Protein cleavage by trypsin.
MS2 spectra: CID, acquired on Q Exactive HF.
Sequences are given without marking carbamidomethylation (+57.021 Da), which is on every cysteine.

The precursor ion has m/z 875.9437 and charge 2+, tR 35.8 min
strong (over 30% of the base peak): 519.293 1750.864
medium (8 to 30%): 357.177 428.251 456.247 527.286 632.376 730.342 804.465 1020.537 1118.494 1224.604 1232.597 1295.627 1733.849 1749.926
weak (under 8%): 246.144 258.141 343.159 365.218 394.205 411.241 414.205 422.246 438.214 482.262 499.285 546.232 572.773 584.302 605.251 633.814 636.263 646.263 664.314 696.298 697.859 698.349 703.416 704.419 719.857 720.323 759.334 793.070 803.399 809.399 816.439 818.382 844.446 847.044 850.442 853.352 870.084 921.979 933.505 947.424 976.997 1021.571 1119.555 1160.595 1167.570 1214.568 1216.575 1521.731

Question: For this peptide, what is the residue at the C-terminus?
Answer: K (lysine).

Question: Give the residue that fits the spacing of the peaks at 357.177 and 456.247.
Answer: The distance between the peaks is 99.070, which fits the residue mass of valine (V), 99.068.

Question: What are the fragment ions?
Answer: y3 365.22, y4 422.25, y5 519.29, y6 632.38, y7 703.42, y8 804.47, y9 933.51, y10 1020.54, y11 1167.57, y12 1224.60, y13 1295.63, y14(2+) 697.86, b3 357.18, b4 456.25, b5 527.29, b6 584.30, b8 818.38, b9 947.42, b12 1232.60, y12-64 1160.60, b12-18 1214.57, a4 428.25, a5 499.29, p 1750.86

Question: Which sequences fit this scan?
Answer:
1. LDQVAGM[Oxidation]SETALPGAFK	99%